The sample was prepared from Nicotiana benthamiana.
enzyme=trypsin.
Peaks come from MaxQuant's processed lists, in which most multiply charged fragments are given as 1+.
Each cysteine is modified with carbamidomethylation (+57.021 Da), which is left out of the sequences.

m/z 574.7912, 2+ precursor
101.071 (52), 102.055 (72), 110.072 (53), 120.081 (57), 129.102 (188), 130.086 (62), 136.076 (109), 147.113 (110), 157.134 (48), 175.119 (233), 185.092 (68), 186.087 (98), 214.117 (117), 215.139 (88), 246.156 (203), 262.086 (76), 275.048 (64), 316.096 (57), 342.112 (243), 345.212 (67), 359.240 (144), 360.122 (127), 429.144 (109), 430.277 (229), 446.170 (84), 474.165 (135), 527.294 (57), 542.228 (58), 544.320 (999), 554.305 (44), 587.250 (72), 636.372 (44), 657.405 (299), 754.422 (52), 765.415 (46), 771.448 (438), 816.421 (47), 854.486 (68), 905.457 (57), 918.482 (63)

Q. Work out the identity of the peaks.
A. 102.055 = a1, 175.119 = y1, 186.087 = int. NA, 246.156 = y2, 262.086 = int. M[Oxidation]N, 359.240 = y3, 360.122 = b3-H2O, 430.277 = y4, 474.165 = b4-H2O, 527.294 = y5-NH3, 544.320 = y5, 587.250 = b5-H2O, 657.405 = y6, 754.422 = y7-NH3, 771.448 = y7, 854.486 = y8-CH4SO, 918.482 = y8

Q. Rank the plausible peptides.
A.
- ETM[Oxidation]NINALAR | 99%

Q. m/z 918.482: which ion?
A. The peak at m/z 918.482 comes from y8, that is, the last 8 residues (MNINALAR), charge 1+.

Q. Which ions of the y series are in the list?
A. y1, y2, y3, y4, y5, y6, y7 and y8.

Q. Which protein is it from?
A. Lipoxygenase (LOC104224166, A0A1U7W617, Nicotiana sylvestris), residues 558 to 567 (shared; other genes: 2).